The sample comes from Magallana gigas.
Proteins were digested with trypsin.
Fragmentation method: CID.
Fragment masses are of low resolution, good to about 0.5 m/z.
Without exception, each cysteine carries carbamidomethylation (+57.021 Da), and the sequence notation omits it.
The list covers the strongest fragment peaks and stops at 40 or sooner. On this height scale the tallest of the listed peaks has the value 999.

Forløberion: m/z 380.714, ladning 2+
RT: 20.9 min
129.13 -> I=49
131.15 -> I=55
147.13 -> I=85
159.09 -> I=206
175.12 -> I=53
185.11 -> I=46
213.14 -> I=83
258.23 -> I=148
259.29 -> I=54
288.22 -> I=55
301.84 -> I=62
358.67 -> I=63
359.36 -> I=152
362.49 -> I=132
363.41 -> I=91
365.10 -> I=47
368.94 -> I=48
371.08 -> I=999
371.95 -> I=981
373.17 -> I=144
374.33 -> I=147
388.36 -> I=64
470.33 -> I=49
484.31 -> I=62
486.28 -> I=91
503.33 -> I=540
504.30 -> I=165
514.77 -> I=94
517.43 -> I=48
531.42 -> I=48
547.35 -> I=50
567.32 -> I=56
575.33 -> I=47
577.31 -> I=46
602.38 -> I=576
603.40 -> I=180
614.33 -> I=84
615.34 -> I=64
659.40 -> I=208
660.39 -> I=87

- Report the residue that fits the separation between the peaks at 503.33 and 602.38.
  The spacing comes out at 99.05. That corresponds to valine (V), residue mass 99.07.

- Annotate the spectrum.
  y5 602.38
y4 503.33
y6 659.40
b2 159.09
y5 isotope 603.40
y4 isotope 504.30
b3 258.23
b5 486.28
y6 isotope 660.39
y1 147.13
b6 614.33
y3 388.36
y5++ 301.84
a2 131.15
y1-H2O 129.13

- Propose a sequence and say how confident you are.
  TGVDLQK
How sure: firm

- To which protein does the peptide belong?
  hydroxymethylglutaryl-CoA lyase (A0A8W8N611), residues 293 to 299 (not unique: other genes encoding it, 4).